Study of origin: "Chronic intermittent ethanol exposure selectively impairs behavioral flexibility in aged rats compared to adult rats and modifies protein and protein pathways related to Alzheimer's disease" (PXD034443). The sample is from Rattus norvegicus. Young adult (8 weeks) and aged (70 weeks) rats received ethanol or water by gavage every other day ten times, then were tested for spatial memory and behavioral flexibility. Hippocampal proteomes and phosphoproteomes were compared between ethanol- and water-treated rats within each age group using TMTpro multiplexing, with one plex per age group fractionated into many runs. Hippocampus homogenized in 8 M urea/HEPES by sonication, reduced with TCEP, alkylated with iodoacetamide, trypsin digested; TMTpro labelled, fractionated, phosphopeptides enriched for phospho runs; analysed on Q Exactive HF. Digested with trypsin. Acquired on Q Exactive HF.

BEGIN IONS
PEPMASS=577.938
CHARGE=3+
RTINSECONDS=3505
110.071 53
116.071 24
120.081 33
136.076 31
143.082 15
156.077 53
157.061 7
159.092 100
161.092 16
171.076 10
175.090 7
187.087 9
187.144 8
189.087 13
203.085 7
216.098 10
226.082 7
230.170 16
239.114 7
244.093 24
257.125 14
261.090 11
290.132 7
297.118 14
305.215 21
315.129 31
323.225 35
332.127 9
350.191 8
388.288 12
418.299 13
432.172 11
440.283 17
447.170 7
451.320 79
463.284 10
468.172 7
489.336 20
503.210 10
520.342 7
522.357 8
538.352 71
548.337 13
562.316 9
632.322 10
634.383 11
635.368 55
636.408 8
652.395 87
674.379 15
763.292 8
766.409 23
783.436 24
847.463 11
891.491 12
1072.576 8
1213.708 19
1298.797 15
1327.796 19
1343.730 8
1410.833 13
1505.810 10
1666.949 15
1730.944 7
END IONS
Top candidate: STNEAMEWMNSK[TMTpro]
Posterior probability: 0.99
Other contenders: n/a
Intensity explained: 53%; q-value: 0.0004; From protein: Heat shock 70 kDa protein 4 (Hspa4, O88600)
Peak annotations:
451.320 y1+
538.352 y2+
652.395 y3+
783.436 y4+
189.087 b2+
432.172 b4+
503.210 b5+
763.292 b7+
520.342 y2-H2O+
634.383 y3-H2O+
635.368 y3-NH3+
766.409 y4-NH3+
171.076 b2-H2O+
161.092 a2+
175.090 int(AM-CO)
203.085 int(AM)
216.098 int(TN)
226.082 int(NE-H2O)
244.093 int(NE)
261.090 int(ME)
297.118 int(NEA-H2O)
315.129 int(NEA)
332.127 int(EAM)
447.170 int(MEW)
159.092 W immonium
305.215 intact tag